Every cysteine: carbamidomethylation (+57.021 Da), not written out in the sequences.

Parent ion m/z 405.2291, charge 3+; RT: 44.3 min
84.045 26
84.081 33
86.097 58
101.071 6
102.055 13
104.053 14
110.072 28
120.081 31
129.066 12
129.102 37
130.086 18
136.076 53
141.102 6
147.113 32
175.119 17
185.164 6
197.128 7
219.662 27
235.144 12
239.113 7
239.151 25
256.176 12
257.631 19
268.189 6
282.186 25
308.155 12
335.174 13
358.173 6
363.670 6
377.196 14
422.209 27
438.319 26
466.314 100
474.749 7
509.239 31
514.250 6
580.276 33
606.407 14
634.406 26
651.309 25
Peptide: VRPLPAASSGMK
Assignment confidence: almost certain
Modified residues: none
Theoretical neutral mass: 1212.6649 Da
Precursor mass error: +0.5 ppm
Share of listed intensity explained: 66%
Cleavages seen: 8 of 11
From protein: Cytospin-B (SPECC1, Q5M775)
Position in protein: 22-33
Precursor neutral mass: 1212.665 Da
Residues the ladder does not order: V1-R2, P3-L4, G10-M11
Fragment assignments: 84.081 Imm-K-17 | 86.097 Imm-L/I | 104.053 Imm-M | 120.081 b2-17^2 | 129.102 y1-18 | 130.086 y1-17 | 147.113 y1 | 239.151 b2-17 | 256.176 b2 | 282.186 b5^2 | 335.174 y3 | 422.209 y4 | 438.319 a4 | 466.314 b4 | 509.239 y5 | 580.276 y6 | 606.407 a6 | 634.406 b6 | 651.309 y7

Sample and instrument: Species: Homo sapiens. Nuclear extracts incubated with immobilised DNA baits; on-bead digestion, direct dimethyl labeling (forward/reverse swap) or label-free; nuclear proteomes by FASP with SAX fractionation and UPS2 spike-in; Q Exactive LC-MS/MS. Sample details: material: peripheral blood mononuclear cell nuclear extract; treatment: none (nuclear proteome); extract: nuclear extract, FASP digest; method: label-free, SAX fractionation; fraction: SAX pH 11. Proteolytic enzyme: trypsin. Peptides were fragmented with HCD.